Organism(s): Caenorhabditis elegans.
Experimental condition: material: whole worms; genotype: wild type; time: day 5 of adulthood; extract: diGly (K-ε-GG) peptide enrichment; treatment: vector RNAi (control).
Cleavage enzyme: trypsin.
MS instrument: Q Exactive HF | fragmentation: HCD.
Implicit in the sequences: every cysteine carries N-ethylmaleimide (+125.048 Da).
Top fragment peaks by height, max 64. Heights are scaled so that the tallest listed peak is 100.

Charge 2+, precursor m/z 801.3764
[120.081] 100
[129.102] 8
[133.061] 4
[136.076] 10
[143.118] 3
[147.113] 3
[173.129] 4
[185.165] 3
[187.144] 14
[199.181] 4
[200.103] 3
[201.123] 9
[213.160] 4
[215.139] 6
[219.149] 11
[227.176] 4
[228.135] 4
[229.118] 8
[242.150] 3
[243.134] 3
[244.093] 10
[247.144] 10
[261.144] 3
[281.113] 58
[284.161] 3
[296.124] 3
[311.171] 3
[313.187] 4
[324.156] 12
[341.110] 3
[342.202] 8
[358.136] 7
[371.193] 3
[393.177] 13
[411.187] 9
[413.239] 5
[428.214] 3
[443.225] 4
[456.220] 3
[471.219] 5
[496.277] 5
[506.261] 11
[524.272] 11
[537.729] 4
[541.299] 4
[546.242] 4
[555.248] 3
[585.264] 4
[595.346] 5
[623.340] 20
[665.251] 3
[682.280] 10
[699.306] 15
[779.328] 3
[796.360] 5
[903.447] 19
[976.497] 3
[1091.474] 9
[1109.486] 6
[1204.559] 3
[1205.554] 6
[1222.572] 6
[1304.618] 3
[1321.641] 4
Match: DQGGINNPPESLVFD (very high, 99%)
Modifications: none
Elemental formula: C69H104N18O26
Mass error: +0.8 ppm
Explained intensity: 70%
Cleavages seen: 9 of 14
Protein match: Intermediate filament protein ifb-1 (ifb-1, Q19289)
Protein's organism: Caenorhabditis elegans
Ion assignments:
[120.081] 100 "imm. F"
[129.102] 8 "?"
[133.061] 4 "?"
[136.076] 10 "?"
[143.118] 3 "?"
[147.113] 3 "?"
[173.129] 4 "SL-CO internal"
[185.165] 3 "LV-CO internal"
[187.144] 14 "?"
[199.181] 4 "?"
[200.103] 3 "?"
[201.123] 9 "SL internal"
[213.160] 4 "LV internal"
[215.139] 6 "?"
[219.149] 11 "VF-CO internal"
[227.176] 4 "?"
[228.135] 4 "IN internal"
[229.118] 8 "?"
[242.150] 3 "?"
[243.134] 3 "?"
[244.093] 10 "b2"
[247.144] 10 "VF internal"
[261.144] 3 "?"
[281.113] 58 "y2"
[284.161] 3 "?"
[296.124] 3 "?"
[311.171] 3 "?"
[313.187] 4 "?"
[324.156] 12 "PPE internal"
[341.110] 3 "b4-NH3"
[342.202] 8 "?"
[358.136] 7 "b4"
[371.193] 3 "?"
[393.177] 13 "?"
[411.187] 9 "PPES internal"
[413.239] 5 "?"
[428.214] 3 "?"
[443.225] 4 "a5"
[456.220] 3 "?"
[471.219] 5 "b5"
[496.277] 5 "?"
[506.261] 11 "?"
[524.272] 11 "PPESL internal"
[537.729] 4 "?"
[541.299] 4 "?"
[546.242] 4 "?"
[555.248] 3 "?"
[585.264] 4 "b6"
[595.346] 5 "?"
[623.340] 20 "PPESLV internal"
[665.251] 3 "?"
[682.280] 10 "b7-NH3"
[699.306] 15 "b7"
[779.328] 3 "b8-NH3"
[796.360] 5 "b8"
[903.447] 19 "y8"
[976.497] 3 "?"
[1091.474] 9 "b11-H2O"
[1109.486] 6 "b11"
[1204.559] 3 "b12-H2O"
[1205.554] 6 "b12-NH3"
[1222.572] 6 "b12"
[1304.618] 3 "b13-NH3"
[1321.641] 4 "b13"